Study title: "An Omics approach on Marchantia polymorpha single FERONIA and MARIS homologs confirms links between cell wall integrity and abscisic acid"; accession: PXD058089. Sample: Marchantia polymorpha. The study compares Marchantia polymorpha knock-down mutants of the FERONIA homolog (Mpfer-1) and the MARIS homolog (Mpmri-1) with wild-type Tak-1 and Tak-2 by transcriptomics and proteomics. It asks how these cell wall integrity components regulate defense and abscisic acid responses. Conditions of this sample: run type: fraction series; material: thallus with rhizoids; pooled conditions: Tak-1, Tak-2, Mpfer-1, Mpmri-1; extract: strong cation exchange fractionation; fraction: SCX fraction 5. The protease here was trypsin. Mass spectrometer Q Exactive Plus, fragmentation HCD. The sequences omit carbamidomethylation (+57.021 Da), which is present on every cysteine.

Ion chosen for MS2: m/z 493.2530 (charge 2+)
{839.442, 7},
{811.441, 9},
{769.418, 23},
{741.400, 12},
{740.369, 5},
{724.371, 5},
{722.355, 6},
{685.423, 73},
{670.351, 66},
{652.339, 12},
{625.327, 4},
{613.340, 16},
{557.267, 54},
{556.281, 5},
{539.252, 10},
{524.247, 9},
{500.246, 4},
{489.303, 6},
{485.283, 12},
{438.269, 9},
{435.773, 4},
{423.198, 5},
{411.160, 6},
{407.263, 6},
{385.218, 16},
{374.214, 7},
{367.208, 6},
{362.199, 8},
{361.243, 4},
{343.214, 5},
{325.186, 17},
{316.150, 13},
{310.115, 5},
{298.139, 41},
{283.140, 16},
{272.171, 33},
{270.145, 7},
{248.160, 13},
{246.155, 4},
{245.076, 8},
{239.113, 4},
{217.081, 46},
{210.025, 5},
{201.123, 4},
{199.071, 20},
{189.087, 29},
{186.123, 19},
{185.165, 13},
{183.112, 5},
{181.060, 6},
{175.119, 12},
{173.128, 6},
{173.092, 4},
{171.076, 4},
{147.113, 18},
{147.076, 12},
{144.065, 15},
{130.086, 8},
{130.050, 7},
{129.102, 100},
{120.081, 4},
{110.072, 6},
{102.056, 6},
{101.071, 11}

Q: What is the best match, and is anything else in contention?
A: {"DTVIGDHTK": "confident, 99%"}

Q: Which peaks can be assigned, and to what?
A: imm. H 110.072 | y1-H2O 129.102 | y1-NH3 130.086 | y1 147.113 | internal TV-CO 173.128 | internal TV-H2O 183.112 | a2 189.087 | b2-H2O 199.071 | internal TV 201.123 | b2 217.081 | internal HT 239.113 | y2 248.160 | b3-H2O 298.139 | internal GDH 310.115 | b3 316.150 | y3-H2O 367.208 | y3 385.218 | internal GDHT 411.160 | internal IGDH 423.198 | y4 500.246 | y5-H2O 539.252 | y5 557.267 | y6-H2O 652.339 | y6 670.351 | y7 769.418
Probable second peptide in the scan: DGKPVQITK (2+, m/z 493.29): y3 361.243 | y4 489.303 | b6 625.327 | y6 685.423